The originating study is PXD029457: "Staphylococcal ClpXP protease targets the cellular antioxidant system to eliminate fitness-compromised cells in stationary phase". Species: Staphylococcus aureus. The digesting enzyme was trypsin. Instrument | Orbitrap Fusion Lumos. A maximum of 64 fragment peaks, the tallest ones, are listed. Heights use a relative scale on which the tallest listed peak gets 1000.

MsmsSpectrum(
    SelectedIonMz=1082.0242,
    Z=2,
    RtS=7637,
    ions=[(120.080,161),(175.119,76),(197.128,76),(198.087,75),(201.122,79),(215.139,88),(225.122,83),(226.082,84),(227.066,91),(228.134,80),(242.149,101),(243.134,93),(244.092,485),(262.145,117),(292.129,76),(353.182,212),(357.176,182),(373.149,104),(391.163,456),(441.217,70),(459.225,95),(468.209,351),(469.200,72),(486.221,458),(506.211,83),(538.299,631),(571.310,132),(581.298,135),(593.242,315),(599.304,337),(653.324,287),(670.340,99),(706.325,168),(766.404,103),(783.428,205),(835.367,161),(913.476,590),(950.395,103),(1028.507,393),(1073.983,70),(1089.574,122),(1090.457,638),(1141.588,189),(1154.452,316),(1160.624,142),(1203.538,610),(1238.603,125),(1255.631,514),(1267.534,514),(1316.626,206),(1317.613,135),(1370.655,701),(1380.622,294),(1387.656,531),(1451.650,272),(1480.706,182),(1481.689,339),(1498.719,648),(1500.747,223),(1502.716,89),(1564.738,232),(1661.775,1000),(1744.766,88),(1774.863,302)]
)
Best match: ELQDIIAILGM(+15.99)DELSDEDK (confident)
Elemental formula: C91H151N21O37S; Monoisotopic mass: 2162.0300 Da; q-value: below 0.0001; Protein: ATP synthase subunit beta (atpD, P63679); Taxon: Staphylococcus aureus; Neutral mass: 2162.034 Da; Residues the ladder does not order: E1-L2, Q3-D4, G10-M11, D16-K19
Peaks accounted for: 506.211 y4 | 593.242 y5 | 706.325 y6 | 835.367 y7 | 950.395 y8 | 1154.452 y10 | 1267.534 y11 | 1380.622 y12 | 1451.650 y13 | 1564.738 y14 | 243.134 b2 | 486.221 b4 | 599.304 b5 | 783.428 b7 | 1090.457 y10-CH4SO | 1203.538 y11-CH4SO | 1316.626 y12-CH4SO | 1387.656 y13-CH4SO | 1500.747 y14-CH4SO | 225.122 b2-H2O | 353.182 b3-H2O | 468.209 b4-H2O | 581.298 b5-H2O | 766.404 b7-NH3 | 215.139 a2 | 571.310 a5 | 357.176 internal-LQD